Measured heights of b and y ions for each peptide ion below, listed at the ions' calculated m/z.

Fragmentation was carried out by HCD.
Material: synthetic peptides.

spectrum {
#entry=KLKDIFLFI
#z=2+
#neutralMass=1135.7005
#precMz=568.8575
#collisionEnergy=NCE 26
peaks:
132.102|18.01 <y1>
242.186|4.00 <b2>
279.170|85.99 <y2>
370.281|3.00 <b3>
373.234|3.00 <b6^2>
392.254|3.00 <y3>
429.776|18.99 <b7^2>
485.308|3.00 <b4>
503.310|47.00 <b8^2>
539.323|3.00 <y4>
598.392|12.00 <b5>
745.461|30.00 <b6>
858.545|100.00 <b7>
895.529|5.00 <y7>
1005.613|34.01 <b8>
1008.613|5.00 <y8>
}

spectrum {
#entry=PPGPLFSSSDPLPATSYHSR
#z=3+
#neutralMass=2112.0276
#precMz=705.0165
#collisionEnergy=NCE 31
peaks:
175.119|3.00 <y1>
262.151|2.00 <y2>
375.680|3.00 <y6^2>
399.210|4.00 <y3>
411.199|2.00 <y7^2>
459.725|40.99 <y8^2>
462.271|4.00 <b5>
562.273|5.00 <y4>
609.340|9.00 <b6>
649.305|9.00 <y5>
696.372|5.00 <b7>
750.353|21.00 <y6>
783.404|2.00 <b8>
821.390|15.00 <y7>
870.436|5.00 <b9>
918.443|100.00 <y8>
985.463|74.02 <b10>
1031.527|2.00 <y9>
1082.515|2.00 <b11>
1128.580|2.00 <y10>
1195.599|15.00 <b12>
}

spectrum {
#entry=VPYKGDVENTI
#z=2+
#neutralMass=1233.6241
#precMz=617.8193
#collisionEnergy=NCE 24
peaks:
132.102|11.90 <y1>
197.128|11.90 <b2>
233.150|42.85 <y2>
347.193|9.52 <y3>
360.192|4.76 <b3>
476.235|4.76 <y4>
488.287|4.76 <b4>
501.748|23.80 <b9^2>
552.272|100.00 <b10^2>
568.285|90.48 <y10^2>
660.335|9.52 <b6>
759.404|16.66 <b7>
875.447|4.76 <y8>
888.446|42.85 <b8>
1002.489|54.79 <b9>
1038.510|16.66 <y9>
1103.537|21.42 <b10>
1135.563|14.28 <y10>
}

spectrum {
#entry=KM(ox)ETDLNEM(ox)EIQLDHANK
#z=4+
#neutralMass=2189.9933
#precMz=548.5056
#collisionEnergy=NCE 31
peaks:
147.113|36.84 <y1>
261.156|15.78 <y2>
332.193|10.53 <y3>
405.180|5.26 <b3>
413.214|10.53 <y7^2>
469.252|15.78 <y4>
469.756|21.06 <y8^2>
489.216|5.26 <b8^2>
506.228|10.53 <b4>
524.256|21.06 <y13^3>
534.278|31.57 <y9^2>
584.279|21.06 <y5>
607.795|26.32 <y10^2>
621.255|100.00 <b5>
672.317|15.78 <y11^2>
697.363|26.32 <y6>
729.338|15.78 <y12^2>
734.339|31.57 <b6>
825.421|21.06 <y7>
848.382|10.53 <b7>
938.505|10.53 <y8>
}

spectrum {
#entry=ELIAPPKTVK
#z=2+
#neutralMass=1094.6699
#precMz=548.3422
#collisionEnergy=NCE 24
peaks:
147.113|9.00 <y1>
243.134|52.00 <b2>
335.218|18.99 <y6^2>
356.218|30.00 <b3>
370.737|6.00 <y7^2>
427.279|33.01 <y8^2>
483.821|7.00 <y9^2>
572.377|7.00 <y5>
669.429|100.00 <y6>
740.466|64.01 <y7>
853.551|37.99 <y8>
949.572|5.00 <b9>
}

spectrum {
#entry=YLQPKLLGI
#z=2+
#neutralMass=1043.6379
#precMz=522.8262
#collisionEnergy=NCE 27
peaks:
132.102|8.00 <y1>
189.123|18.99 <y2>
277.155|31.01 <b2>
302.207|2.00 <y3>
384.753|3.00 <y7^2>
405.213|18.01 <b3>
415.292|2.00 <y4>
441.295|2.00 <y8^2>
543.386|5.00 <y5>
640.439|100.00 <y6>
743.445|5.00 <b6>
768.498|28.00 <y7>
856.529|10.00 <b7>
881.582|5.00 <y8>
913.551|7.00 <b8>
}

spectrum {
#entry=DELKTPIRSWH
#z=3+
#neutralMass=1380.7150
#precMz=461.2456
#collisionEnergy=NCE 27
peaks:
156.077|72.71 <y1>
245.077|90.92 <b2>
398.217|36.35 <y6^2>
448.741|90.92 <y7^2>
512.788|81.84 <y8^2>
569.330|100.00 <y9^2>
613.830|9.09 <b10^2>
795.426|36.35 <y6>
896.474|18.18 <y7>
}

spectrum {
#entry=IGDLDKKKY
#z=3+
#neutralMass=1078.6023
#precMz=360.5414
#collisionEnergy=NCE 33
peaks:
171.113|8.00 <b2>
182.081|62.99 <y1>
283.687|14.00 <y4^2>
286.140|28.00 <b3>
310.176|62.99 <y2>
341.200|11.00 <y5^2>
397.742|79.98 <y6^2>
438.271|49.00 <y3>
455.256|27.00 <y7^2>
483.766|100.00 <y8^2>
566.366|50.00 <y4>
681.393|71.00 <y5>
794.477|17.00 <y6>
}

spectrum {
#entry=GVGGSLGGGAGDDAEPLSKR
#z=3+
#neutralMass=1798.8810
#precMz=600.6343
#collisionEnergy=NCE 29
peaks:
157.097|15.00 <b2>
175.119|5.00 <y1>
214.119|5.00 <b3>
271.140|3.00 <b4>
300.695|8.00 <y5^2>
303.214|3.00 <y2>
358.172|4.00 <b5>
390.246|5.00 <y3>
400.735|2.00 <y7^2>
458.248|3.00 <y8^2>
471.256|3.00 <b6>
503.330|2.00 <y4>
544.273|9.00 <y10^2>
579.791|6.00 <y11^2>
600.383|42.99 <y5>
608.302|10.00 <y12^2>
636.813|24.00 <y13^2>
665.323|100.00 <y14^2>
713.358|1.00 <b10>
721.865|29.00 <y15^2>
729.425|6.00 <y6>
765.381|13.00 <y16^2>
793.892|11.00 <y17^2>
800.462|10.00 <y7>
813.392|11.00 <b19^2>
822.403|91.02 <y18^2>
915.489|10.00 <y8>
1000.433|1.00 <b13>
1030.516|4.00 <y9>
1071.470|1.00 <b14>
1087.538|14.00 <y10>
1158.575|4.00 <y11>
1215.596|3.00 <y12>
1272.618|2.00 <y13>
1329.639|7.00 <y14>
}

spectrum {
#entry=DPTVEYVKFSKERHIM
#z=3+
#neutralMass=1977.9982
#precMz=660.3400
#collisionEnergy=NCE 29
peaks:
150.058|6.00 <y1>
213.087|24.00 <b2>
263.142|4.00 <y2>
314.135|37.99 <b3>
400.201|4.00 <y3>
413.203|6.00 <b4>
450.740|2.00 <y7^2>
524.274|8.00 <y8^2>
542.246|6.00 <b5>
556.302|8.00 <y4>
588.321|12.00 <y9^2>
637.856|14.00 <y10^2>
685.345|6.00 <y5>
719.387|34.01 <y11^2>
783.909|100.00 <y12^2>
813.440|4.00 <y6>
833.443|54.00 <y13^2>
858.939|2.00 <b14^2>
883.967|56.01 <y14^2>
900.472|8.00 <y7>
932.493|2.00 <y15^2>
1047.540|8.00 <y8>
1175.635|2.00 <y9>
}

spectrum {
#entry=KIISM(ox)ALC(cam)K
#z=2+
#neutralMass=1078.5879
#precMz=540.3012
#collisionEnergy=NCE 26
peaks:
147.113|9.00 <y1>
242.186|16.00 <b2>
307.143|18.01 <y2>
355.270|11.00 <b3>
419.712|2.00 <y7^2>
420.228|4.00 <y3>
476.254|2.00 <y8^2>
491.265|5.00 <y4>
589.338|2.00 <b5>
638.300|5.00 <y5>
660.375|4.00 <b6>
725.332|35.01 <y6>
773.459|12.00 <b7>
838.416|100.00 <y7>
933.490|10.00 <b8>
951.500|48.00 <y8>
}